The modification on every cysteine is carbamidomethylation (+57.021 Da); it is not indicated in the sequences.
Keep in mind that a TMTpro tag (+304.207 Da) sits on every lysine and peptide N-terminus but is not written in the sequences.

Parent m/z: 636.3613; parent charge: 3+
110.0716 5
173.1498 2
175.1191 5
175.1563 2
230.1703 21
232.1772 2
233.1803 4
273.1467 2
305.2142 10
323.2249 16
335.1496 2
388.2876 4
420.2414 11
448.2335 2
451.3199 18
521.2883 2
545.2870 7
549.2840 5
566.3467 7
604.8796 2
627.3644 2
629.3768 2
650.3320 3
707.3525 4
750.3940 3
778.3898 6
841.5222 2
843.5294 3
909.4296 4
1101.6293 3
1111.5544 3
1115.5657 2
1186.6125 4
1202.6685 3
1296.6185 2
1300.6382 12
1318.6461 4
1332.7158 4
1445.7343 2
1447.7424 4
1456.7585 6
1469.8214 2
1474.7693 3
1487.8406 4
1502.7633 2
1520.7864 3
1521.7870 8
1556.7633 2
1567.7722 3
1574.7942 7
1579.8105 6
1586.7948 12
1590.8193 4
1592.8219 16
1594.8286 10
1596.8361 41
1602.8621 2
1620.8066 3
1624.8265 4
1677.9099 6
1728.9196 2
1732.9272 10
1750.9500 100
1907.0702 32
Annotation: y1 +K = 451.3199, y2 +D = 566.3467, y6^2+ = 629.3768, y8 +ET = 1487.8406, b1 +D = 420.2414, b2 +E = 549.2840, b3 +T = 650.3320, b4 +G = 707.3525, b5 +A = 778.3898, b6 +M = 909.4296, b8 +KD = 1456.7585, y8-18 = 1469.8214, a2 = 521.2883, a5 = 750.3940, precursor = 1907.0702, intact tag = 305.2142
Best hit: DETGAMKDK, 99%
Modifications: only the fixed ones; Precursor error: -1.6 ppm; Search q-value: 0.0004; Protein match: Very long-chain specific acyl-CoA dehydrogenase, mitochondrial (ACADVL, A0A9F2RBI8); Stretches of unproven order: none

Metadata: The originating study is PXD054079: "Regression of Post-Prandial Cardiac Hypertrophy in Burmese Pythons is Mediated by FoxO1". This one is from Python bivittatus. Proteins were proteolysed with trypsin. The instrument used was Q Exactive HF-X. Note that fragments of known charge are reported as if singly charged.